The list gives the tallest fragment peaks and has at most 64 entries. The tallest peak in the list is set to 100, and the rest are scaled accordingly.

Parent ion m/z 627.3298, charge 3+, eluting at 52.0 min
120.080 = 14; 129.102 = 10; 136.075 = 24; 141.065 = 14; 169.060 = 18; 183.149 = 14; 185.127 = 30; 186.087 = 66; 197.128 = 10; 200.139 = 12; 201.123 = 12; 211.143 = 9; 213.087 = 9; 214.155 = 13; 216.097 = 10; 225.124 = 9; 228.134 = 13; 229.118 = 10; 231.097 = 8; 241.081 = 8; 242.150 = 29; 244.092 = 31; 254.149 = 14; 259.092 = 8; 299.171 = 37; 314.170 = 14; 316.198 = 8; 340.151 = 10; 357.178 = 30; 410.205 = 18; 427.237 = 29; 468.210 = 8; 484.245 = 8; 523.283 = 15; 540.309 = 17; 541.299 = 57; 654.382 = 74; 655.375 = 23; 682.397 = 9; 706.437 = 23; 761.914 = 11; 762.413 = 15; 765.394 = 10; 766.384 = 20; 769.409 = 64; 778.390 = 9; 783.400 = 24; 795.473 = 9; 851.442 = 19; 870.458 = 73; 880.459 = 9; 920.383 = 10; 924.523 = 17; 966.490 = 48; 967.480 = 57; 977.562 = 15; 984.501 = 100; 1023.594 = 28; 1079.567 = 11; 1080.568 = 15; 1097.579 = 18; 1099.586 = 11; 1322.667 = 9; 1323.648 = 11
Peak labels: y1+ +R(+10.01) 185.127, y2+ +E 314.170, y4+ +NL 541.299, y5+ +L 654.382, y6+ +D 769.409, y7+ +T 870.458, y8+ +N 984.501, y9+ +I 1097.579, b2+ +AN 186.087, b3+ +L 299.171, b5+ +QI 540.309, b7+ +DQ 783.400, y8-H2O+ 966.490, y8-NH3+ 967.480, y8-NH3++ 484.245, y9-H2O+ 1079.567, y9-NH3+ 1080.568, y11-NH3+ 1323.648, b2-NH3+ 169.060, b4-NH3+ 410.205, b5-NH3+ 523.283, b7-H2O+ 765.394, b7-NH3+ 766.384, b12-NH3+ 1322.667, internal NL-CO 200.139, internal ID-CO 201.123, internal LQ-CO 214.155, internal NT 216.097, internal NL 228.134, internal ID 229.118, internal LQ 242.150, internal DQ 244.092, internal QID 357.178
Interpretation: ANLQIDQINTDLNLER(+10.01)
Chance of being right: 99%
Mods: a heavy SILAC label on R16; Molecular formula: C72[13C]6H132N20[15N]4O29; Theoretical neutral mass: 1878.9675 Da; Explained intensity: 70%; Bond coverage: 11 of 15; Protein match: Myosin-9 (MYH9, P35579); Protein's organism: Homo sapiens; Order taken from the database: A1-N2, Q4-I5, D6-Q7, N13-L14

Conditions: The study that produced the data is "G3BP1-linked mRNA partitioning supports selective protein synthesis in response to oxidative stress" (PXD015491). The sample originates from Homo sapiens. Sample details: strain: PC-3; material: cells; extract: streptavidin pull-down of APEX-biotinylated proteins; silac mix: light empty-vector APEX control and heavy APEX-G3BP1. The enzyme used for digestion was trypsin. Peptides were fragmented with HCD and the spectra were recorded on Orbitrap Fusion Lumos.